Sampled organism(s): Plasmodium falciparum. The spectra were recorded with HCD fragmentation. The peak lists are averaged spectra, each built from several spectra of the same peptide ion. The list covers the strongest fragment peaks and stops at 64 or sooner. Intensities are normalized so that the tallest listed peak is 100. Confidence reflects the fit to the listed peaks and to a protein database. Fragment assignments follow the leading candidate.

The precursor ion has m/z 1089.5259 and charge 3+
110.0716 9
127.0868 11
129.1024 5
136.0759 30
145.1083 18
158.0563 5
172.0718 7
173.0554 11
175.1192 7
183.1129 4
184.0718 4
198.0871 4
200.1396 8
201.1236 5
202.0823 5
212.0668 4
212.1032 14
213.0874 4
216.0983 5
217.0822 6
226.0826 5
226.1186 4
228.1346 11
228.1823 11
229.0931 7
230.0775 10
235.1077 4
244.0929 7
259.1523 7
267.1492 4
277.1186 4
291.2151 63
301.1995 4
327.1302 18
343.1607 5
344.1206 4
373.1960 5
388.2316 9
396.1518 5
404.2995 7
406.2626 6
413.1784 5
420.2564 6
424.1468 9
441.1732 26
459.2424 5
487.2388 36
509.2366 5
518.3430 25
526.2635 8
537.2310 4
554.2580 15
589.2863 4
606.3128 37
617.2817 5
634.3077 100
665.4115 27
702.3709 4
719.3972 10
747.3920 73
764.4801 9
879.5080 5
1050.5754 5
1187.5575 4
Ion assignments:
634.3077,b4
747.3920,b5
291.2151,y1
606.3128,a4
487.2388,b3
136.0759,immonium Y
665.4115,y4
441.1732,int PNDN
518.3430,y3
145.1083,whole tag
327.1302,int PND
554.2580,int PNDNI
212.1032,int PN
228.1346,int NI
230.0775,int ND
719.3972,a5
764.4801,y5
388.2316,y2-NH3
200.1396,int NI-CO
259.1523,b1
229.0931,int NN
244.0929,int EN
172.0718,int NG
217.0822,int TD
373.1960,b2
226.0826,int EN-H2O
617.2817,b4-NH3
1050.5754,y8
343.1607,int DNI
202.0823,int ND-CO
459.2424,a3
879.5080,y6
216.0983,int EN-CO
1187.5575,b9
344.1206,int NDN
277.1186,int FE
Peptide: [iTRAQ4plex]-NNNFIPNDNIYTDFFENGNDVFLNK[iTRAQ4plex]
Confidence: 0.99
Mods: an iTRAQ 4-plex tag on the N-terminus and an iTRAQ 4-plex tag on K25
Chemical formula: C142[13C]6H212N36[15N]2O46
Monoisotopic mass: 3265.5560 Da
Bond coverage: 12 of 24